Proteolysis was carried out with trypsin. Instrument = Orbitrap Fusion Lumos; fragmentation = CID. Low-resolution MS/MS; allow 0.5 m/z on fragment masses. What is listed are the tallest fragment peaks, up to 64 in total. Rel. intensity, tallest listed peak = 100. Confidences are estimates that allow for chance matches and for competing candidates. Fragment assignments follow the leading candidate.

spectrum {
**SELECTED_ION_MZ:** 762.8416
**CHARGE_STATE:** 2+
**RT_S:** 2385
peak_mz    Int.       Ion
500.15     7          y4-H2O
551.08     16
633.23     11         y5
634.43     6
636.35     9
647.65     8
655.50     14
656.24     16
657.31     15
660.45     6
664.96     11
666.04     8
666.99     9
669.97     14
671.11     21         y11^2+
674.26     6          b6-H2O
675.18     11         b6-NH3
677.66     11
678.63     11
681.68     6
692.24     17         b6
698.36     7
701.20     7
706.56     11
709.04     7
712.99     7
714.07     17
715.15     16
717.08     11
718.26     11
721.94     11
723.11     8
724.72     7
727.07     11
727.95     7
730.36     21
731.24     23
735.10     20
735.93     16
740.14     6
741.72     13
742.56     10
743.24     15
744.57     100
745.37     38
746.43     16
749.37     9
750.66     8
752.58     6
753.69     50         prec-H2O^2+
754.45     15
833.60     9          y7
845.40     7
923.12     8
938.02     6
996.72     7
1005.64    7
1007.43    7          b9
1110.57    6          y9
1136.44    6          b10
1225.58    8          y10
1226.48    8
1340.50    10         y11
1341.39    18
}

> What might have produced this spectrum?
AIDDNM(+31.99)SLDEIEK
Estimated probability: 0.90

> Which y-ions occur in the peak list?
y5, y7, y9, y10 and y11.

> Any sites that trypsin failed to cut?
No.

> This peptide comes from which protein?
Carbamoyl-phosphate synthase [ammonia], mitochondrial (CPS1, P31327, Homo sapiens), residues 857 to 869.